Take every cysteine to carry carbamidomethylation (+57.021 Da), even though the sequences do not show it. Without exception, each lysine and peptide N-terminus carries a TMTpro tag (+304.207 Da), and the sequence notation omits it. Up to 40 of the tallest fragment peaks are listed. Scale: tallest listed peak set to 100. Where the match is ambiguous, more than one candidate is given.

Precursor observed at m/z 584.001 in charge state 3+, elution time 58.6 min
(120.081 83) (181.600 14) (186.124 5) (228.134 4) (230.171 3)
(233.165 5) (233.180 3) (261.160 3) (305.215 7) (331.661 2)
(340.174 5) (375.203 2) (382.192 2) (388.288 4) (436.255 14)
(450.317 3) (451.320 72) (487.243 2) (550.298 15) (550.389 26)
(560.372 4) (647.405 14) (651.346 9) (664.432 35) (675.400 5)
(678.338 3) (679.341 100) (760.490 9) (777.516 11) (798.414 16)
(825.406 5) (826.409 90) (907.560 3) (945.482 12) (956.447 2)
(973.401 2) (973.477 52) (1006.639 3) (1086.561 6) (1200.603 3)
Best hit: MNEFFLNVK (0.99)
Modified residues: only the fixed ones; Molecular formula: C69[13C]14H130N14[15N]4O20S; Intensity explained: 90%; Bonds covered: 8 of 8; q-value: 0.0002; Precursor neutral mass: 1748.981 Da; Order taken from the database: none
Annotated peaks:
120.081: imm. F
228.134: internal LN
233.165: internal FL-CO
261.160: internal FL
305.215: whole tag
375.203: internal FLN
436.255: b1
451.320: y1
550.298: b2
550.389: y2
647.405: y3-NH3
651.346: a3
664.432: y3
679.341: b3
760.490: y4-NH3
777.516: y4
798.414: a4
826.409: b4
907.560: y5-NH3
945.482: a5
956.447: b5-NH3
973.477: b5
1086.561: b6
1200.603: b7

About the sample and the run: Origin (species): Mus musculus. Recorded for this sample: multiplex: pooled TMTpro-16plex channels of mixed experimental conditions. Digest: trypsin. Which instrument and fragmentation? Orbitrap Eclipse and HCD.